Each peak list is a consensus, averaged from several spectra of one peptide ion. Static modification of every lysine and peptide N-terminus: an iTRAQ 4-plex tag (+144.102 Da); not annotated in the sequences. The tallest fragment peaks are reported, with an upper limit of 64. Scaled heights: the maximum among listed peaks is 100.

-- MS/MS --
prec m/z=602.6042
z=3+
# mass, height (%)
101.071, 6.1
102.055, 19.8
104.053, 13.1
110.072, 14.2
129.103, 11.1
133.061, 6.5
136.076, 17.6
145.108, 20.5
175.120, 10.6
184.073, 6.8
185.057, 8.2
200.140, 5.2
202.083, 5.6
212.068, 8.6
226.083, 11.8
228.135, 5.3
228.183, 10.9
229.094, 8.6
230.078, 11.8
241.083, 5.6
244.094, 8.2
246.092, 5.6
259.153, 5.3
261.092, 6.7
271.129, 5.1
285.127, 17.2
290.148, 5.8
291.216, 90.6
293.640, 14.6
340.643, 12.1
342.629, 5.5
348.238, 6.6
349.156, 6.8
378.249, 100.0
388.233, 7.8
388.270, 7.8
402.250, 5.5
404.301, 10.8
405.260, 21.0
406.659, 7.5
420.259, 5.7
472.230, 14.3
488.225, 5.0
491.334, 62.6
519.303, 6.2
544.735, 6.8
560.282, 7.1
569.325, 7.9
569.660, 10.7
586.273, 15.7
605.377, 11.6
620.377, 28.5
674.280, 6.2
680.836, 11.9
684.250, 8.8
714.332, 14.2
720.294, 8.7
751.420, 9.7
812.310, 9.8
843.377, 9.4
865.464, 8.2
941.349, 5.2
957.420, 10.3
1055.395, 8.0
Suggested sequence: SGS(ph)NNQENMEISK (confidence 60%); or S(ph)GSNNQENMEISK (confidence 35%)
Too few site-determining ions to place the modification firmly.
Explained peaks under the best match:
291.216  y_1
378.249  y_2
491.334  y_3
620.377  y_4
751.420  y_5
865.464  y_6
684.250  b_5
812.310  b_6
941.349  b_7
1055.395  b_8
472.230  b_4-H3PO4
586.273  b_5-H3PO4
714.332  b_6-H3PO4
843.377  b_7-H3PO4
957.420  b_8-H3PO4
226.083  internal EN-H2O
229.094  internal NN
244.094  internal EN
246.092  internal NM
261.092  internal ME
488.225  internal NMEI
101.071  Imm-Q
102.055  Imm-E
104.053  Imm-M
145.108  intact tag

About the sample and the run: Organism of origin: Plasmodium falciparum. The method of fragmentation was HCD.